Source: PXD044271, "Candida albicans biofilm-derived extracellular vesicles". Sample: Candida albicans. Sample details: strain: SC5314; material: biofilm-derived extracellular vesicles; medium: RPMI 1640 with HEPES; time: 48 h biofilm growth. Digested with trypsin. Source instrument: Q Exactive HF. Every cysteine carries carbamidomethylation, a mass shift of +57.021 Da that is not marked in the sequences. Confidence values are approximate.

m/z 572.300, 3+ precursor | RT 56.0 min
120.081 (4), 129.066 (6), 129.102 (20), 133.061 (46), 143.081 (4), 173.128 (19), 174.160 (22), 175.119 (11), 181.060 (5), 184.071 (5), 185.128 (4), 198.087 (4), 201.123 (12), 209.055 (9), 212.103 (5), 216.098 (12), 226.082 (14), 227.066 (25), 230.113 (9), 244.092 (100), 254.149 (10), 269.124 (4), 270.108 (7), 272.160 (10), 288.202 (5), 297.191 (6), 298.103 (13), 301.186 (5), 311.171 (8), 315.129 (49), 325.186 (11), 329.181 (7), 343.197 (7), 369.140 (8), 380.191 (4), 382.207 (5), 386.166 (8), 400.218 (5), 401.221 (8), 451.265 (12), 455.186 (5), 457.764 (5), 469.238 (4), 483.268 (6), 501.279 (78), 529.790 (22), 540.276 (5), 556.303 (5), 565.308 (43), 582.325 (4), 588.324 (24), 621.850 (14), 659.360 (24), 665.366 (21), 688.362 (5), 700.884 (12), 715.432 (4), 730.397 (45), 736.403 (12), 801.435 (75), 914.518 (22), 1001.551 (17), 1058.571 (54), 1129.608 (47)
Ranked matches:
1. DQAASIAGSIAAAHYIR, probability 0.99
Modifications: none
Intensity explained: 82%
Bonds covered: 15 of 16
Protein: Fructose-bisphosphate aldolase (FBA1, Q9URB4)
Organism: Candida albicans
Measured neutral mass: 1713.878 Da
Residues whose order the peaks leave open: D1-Q2
Explained peaks: 129.066 [int. AG], 143.081 [int. AA], 173.128 [int. SI-CO], 175.119 [y1], 185.128 [int. IA], 201.123 [int. SI], 212.103 [int. AAS-H2O], 216.098 [a2], 226.082 [b2-H2O], 227.066 [b2-NH3], 230.113 [int. AAS], 244.092 [b2], 254.149 [int. ASI-H2O], 272.160 [int. ASI], 288.202 [y2], 298.103 [b3-NH3], 315.129 [b3], 329.181 [int. SIAG], 343.197 [int. AASI], 369.140 [b4-NH3], 386.166 [b4], 401.221 [y7^2], 451.265 [y3], 455.186 [b5-H2O], 457.764 [y8^2], 501.279 [y9^2], 529.790 [y10^2], 556.303 [y11-H2O^2], 565.308 [y11^2], 588.324 [y4], 621.850 [y12^2], 659.360 [y5], 665.366 [y13^2], 700.884 [y14^2], 730.397 [y6], 736.403 [y15^2], 801.435 [y7], 914.518 [y8], 1001.551 [y9], 1058.571 [y10], 1129.608 [y11]